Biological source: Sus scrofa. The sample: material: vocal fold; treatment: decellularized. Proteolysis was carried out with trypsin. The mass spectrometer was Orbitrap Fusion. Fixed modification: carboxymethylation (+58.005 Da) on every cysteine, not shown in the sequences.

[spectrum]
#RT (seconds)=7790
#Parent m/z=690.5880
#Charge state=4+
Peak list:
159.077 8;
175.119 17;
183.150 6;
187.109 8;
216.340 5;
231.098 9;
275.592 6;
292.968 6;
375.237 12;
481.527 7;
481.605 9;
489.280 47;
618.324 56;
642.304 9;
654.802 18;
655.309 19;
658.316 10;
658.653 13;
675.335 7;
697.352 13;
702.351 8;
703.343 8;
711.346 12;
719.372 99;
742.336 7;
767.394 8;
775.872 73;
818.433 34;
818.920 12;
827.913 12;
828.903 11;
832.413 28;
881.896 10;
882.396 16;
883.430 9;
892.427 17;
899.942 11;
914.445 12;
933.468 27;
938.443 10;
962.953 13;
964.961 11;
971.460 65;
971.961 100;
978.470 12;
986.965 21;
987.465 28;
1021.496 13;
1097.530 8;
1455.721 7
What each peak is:
175.119 y_1 +R
375.237 y_3 +SL
489.280 y_4 +N
618.324 y_5 +E
719.372 y_6 +T
818.433 y_7 +V
933.468 y_8 +D
881.896 y_15 2+
938.443 y_16 2+ +I
986.965 y_17 2+ +P
159.077 b_2 +GT
702.351 y_6-NH3
882.396 y_15 2+ 13C
987.465 y_17 2+ 13C
Interpretation: GTETTLALPIASDLELYDVTENSLR plus a calcium ion in place of two protons (+37.947 Da), site not determined
Confidence: uncertain
Could also be: none